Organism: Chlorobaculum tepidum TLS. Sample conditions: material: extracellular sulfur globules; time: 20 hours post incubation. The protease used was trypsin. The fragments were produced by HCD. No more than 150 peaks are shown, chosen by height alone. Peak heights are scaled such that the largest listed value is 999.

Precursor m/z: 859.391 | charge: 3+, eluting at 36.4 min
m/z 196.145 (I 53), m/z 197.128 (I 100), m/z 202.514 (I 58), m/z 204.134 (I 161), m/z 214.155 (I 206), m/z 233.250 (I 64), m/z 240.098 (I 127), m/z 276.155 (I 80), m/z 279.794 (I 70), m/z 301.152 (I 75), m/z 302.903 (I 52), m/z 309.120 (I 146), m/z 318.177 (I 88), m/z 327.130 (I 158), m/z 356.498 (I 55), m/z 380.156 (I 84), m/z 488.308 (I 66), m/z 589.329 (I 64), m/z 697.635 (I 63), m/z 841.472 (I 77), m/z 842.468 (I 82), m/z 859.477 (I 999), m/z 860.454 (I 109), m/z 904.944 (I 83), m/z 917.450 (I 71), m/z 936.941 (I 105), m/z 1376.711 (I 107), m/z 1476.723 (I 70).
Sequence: [Gln->pyro-Glu]-QQSAGSYSEM[Oxidation]TQYREEIASLNGK (confidence 0.60)
Peaks accounted for:
204.134,y2
240.098,b2
301.152,y3-NH3
309.120,b3-H2O
318.177,y3
327.130,b3
380.156,b4-H2O
589.329,y6